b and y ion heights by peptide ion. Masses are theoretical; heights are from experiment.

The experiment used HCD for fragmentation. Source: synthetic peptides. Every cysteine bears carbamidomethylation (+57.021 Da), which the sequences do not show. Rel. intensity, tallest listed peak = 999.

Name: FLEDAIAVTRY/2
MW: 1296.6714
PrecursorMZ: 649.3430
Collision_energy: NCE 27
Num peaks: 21
182.081 46 y1
261.160 445 b2
338.182 54 y2
390.202 125 b3
439.230 216 y3
505.229 114 b4
519.267 14 y9 2+
538.298 272 y4
558.806 63 b10 2+
575.809 12 y10 2+
576.266 243 b5
609.336 862 y5
689.350 104 b6
722.420 503 y6
760.388 65 b7
793.457 250 y7
859.456 26 b8
908.484 483 y8
1037.526 999 y9
1116.605 16 b10
1150.610 63 y10

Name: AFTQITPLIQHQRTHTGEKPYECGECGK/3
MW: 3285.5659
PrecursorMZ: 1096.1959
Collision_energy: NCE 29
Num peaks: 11
219.113 770 b2
320.160 371 b3
448.219 394 b4
561.303 235 b5
662.351 179 b6
710.260 191 y6
1087.479 509 y18 2+
1099.418 385 y9
1313.119 999 y22 2+
1363.642 688 y23 2+
1420.184 372 y24 2+

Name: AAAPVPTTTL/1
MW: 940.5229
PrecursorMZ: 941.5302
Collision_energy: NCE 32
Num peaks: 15
132.102 4 y1
143.081 26 b2
214.119 75 b3
233.150 80 y2
311.171 191 b4
334.197 113 y3
410.240 79 b5
435.245 40 y4
507.293 6 b6
532.298 999 y5
608.340 10 b7
631.366 26 y6
709.388 8 b8
728.419 72 y7
799.456 32 y8